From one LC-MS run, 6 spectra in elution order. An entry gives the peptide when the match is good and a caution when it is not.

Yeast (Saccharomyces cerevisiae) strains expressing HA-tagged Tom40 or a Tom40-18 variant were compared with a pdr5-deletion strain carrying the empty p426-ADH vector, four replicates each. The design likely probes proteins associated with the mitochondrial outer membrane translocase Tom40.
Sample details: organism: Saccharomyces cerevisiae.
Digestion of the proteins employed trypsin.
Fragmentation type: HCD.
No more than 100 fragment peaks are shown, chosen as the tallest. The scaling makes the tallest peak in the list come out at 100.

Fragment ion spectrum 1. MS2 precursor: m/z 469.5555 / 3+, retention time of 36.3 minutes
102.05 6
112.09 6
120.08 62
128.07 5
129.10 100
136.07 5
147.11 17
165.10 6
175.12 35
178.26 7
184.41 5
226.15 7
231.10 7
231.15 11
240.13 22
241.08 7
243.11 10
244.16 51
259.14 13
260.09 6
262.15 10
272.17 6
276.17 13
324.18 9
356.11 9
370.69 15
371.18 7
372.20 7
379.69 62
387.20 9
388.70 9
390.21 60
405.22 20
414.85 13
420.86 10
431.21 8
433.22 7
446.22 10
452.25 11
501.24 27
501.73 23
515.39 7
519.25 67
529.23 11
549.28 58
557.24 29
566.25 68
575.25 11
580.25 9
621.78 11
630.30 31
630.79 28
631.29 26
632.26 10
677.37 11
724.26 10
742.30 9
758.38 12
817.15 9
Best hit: unidentified
Precursor neutral mass: 1405.645 Da

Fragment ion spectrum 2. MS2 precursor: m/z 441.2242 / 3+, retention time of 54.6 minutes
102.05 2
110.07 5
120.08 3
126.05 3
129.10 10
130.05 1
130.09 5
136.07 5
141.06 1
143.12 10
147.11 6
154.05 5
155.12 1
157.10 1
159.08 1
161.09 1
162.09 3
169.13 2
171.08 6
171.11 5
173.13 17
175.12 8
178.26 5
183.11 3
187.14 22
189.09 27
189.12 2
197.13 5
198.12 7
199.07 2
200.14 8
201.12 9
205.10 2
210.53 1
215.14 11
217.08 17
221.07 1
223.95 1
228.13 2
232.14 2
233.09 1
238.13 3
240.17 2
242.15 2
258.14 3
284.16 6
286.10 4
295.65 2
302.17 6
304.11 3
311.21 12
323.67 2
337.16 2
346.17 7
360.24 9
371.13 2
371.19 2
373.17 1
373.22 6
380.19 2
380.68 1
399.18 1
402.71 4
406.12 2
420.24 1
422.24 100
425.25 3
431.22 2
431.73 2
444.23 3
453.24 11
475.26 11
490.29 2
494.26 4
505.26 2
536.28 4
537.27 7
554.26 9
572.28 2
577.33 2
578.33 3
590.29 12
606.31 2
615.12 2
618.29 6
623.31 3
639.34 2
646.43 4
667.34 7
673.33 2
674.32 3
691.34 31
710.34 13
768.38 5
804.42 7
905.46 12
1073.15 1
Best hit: SESITITN[+0.9840]DKGR
Estimated confidence: high
Precursor mass error: -1.0 ppm | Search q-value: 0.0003 | Precursor neutral mass: 1320.651 Da
Annotation:
m/z 102.05: imm E
m/z 175.12: y1
m/z 189.09: a2
m/z 199.07: b2-H2O
m/z 217.08: b2
m/z 232.14: y2
m/z 238.13: y4++
m/z 284.16: SIT-H2O internal
m/z 286.10: b3-H2O
m/z 295.65: y5++
m/z 302.17: SIT internal
m/z 304.11: b3
m/z 337.16: y6-H2O++
m/z 346.17: y6++
m/z 360.24: y3
m/z 399.18: b4-H2O
m/z 402.71: y7++
m/z 444.23: y8-H2O++
m/z 453.24: y8++
m/z 475.26: y4
m/z 572.28: y5-H2O
m/z 590.29: y5
m/z 673.33: y6-H2O
m/z 691.34: y6
m/z 804.42: y7
m/z 905.46: y8

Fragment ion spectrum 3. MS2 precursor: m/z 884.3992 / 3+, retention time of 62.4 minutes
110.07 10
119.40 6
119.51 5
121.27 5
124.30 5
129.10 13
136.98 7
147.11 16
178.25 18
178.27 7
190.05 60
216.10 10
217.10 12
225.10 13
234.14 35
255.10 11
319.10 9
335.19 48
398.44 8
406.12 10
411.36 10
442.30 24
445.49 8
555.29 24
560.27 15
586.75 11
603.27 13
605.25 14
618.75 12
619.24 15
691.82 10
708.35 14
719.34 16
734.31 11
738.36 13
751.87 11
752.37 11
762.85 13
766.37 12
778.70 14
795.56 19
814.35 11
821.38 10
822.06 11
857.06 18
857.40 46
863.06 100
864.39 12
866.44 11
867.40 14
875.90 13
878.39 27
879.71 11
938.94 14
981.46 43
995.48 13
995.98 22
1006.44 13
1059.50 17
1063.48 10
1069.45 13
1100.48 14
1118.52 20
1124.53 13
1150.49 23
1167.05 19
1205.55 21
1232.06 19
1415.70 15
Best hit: M[+15.9949]ESQQLSN[+0.9840]YPHISHGSAC[+71.0371]ASVTSK isolated at M+1
Estimated confidence: very low
Alternative assignments: M[+15.9949]ESQ[+0.9840]QLSNYPHISHGSAC[+71.0371]ASVTSK isolated at M+1 - very low; M[+15.9949]ESQQ[+0.9840]LSNYPHISHGSAC[+71.0371]ASVTSK isolated at M+1 - very low
Precursor neutral mass: 2650.176 Da (M+1 peak)
Annotation, assuming the first:
m/z 110.07: imm H
m/z 129.10: y1-H2O
m/z 147.11: y1
m/z 216.10: GSA internal
m/z 234.14: y2
m/z 335.19: y3
m/z 603.27: y12++
m/z 719.34: y14-H2O++
m/z 766.37: y7
m/z 878.39: p-NH3+++
m/z 981.46: y10
m/z 1118.52: y11
m/z 1205.55: y12

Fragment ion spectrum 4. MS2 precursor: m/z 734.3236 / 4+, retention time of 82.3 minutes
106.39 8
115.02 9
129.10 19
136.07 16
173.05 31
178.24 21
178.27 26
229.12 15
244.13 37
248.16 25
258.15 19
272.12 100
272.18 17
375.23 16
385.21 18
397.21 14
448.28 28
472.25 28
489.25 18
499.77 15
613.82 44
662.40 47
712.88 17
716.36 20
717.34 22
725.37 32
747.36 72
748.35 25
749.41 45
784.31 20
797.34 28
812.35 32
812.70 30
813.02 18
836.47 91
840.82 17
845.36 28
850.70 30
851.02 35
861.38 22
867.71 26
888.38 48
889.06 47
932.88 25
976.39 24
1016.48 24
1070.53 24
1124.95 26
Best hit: DGVLDSVTDQDSKDSTYSM[+15.9949]SSTLSLTK and a calcium ion in place of two protons (+37.947 Da), position not fixed by the fragments
Estimated confidence: low
Precursor neutral mass: 2933.265 Da
Annotation:
m/z 129.10: y1-H2O
m/z 136.07: imm Y
m/z 173.05: b2
m/z 244.13: a3
m/z 248.16: y2
m/z 272.12: b3
m/z 272.18: y5-H2O++
m/z 375.23: y7++
m/z 385.21: b4
m/z 448.28: y4
m/z 662.40: y6
m/z 836.47: y8
m/z 850.70: y23+++
m/z 888.38: y24+++
m/z 932.88: b17++
m/z 976.39: b18++
m/z 1070.53: y10

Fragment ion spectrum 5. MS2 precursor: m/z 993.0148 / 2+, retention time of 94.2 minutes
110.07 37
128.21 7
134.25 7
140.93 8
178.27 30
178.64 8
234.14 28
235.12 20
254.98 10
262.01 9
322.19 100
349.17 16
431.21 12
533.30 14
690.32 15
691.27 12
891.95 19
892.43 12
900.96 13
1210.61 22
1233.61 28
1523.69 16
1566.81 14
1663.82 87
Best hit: IAHPSFVSIEEIEAIDSK
Estimated confidence: fairly high
Precursor mass error: -0.1 ppm | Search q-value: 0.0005 | Precursor neutral mass: 1984.015 Da | Peptide ends: one end was not made by the enzyme
Annotation:
m/z 110.07: imm H
m/z 234.14: y2
m/z 235.12: HP internal
m/z 322.19: b3
m/z 349.17: y3
m/z 533.30: y5
m/z 891.95: y16-H2O++
m/z 892.43: y16-NH3++
m/z 900.96: y16++
m/z 1210.61: b11
m/z 1233.61: y11
m/z 1566.81: y14
m/z 1663.82: y15

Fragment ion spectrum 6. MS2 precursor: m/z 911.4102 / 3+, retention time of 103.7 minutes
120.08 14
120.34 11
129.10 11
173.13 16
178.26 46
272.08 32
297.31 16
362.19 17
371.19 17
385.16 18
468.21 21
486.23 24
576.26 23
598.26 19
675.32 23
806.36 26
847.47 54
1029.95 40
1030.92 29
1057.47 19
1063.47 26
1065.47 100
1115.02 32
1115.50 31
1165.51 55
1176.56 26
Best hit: DSSITVAGSSGLSENEIEQMVNDAEK, carrying a sodium ion in place of a proton (+21.982 Da) at an undetermined site
Estimated confidence: low
Precursor neutral mass: 2731.209 Da
Annotation:
m/z 129.10: y1-H2O
m/z 272.08: b3-H2O
m/z 371.19: IEQ internal
m/z 576.26: y5
m/z 675.32: y6
m/z 806.36: y7
m/z 1029.95: y19++
m/z 1063.47: y9
m/z 1065.47: y20++
m/z 1165.51: y22++
m/z 1176.56: y10